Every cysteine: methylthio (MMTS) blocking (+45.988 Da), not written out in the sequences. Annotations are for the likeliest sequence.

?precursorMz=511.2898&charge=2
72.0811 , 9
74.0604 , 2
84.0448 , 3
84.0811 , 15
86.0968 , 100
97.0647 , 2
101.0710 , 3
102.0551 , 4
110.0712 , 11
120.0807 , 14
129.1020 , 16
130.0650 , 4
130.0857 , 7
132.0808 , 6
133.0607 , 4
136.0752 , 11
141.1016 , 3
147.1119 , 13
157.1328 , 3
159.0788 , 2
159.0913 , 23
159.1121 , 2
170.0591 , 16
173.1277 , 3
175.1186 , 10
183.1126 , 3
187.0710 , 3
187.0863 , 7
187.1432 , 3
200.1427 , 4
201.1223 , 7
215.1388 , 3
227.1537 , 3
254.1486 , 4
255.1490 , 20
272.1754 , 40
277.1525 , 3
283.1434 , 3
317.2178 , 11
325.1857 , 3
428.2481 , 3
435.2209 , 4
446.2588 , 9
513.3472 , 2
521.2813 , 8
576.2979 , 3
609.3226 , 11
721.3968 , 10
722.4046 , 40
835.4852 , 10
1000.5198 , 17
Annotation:
ion	m/z
immonium E-H2O	84.0448
immonium K-NH3	84.0811
immonium L/I	86.0968
immonium E	102.0551
y1-H2O	129.1020
y1-NH3	130.0857
immonium Y	136.0752
y1	147.1119
immonium W	159.0913
int EG	187.0710
a2	272.1754
int LY	277.1525
y3	317.2178
y4-H2O	428.2481
y4	446.2588
y5	609.3226
y6	722.4046
y7	835.4852
Top candidate: WILYEGLK
Estimated confidence: 99%
Modified residues: none
Intensity explained: 62%
Measured neutral mass: 1020.565 Da
Stretches of unproven order: G6-L7

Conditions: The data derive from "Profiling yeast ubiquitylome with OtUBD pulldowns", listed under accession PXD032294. Sample: Saccharomyces cerevisiae. The sample: material: whole cell lysate, affinity pulldown eluate; medium: YPD; time: mid-exponential phase. Protease: trypsin. The spectra were recorded on Q Exactive.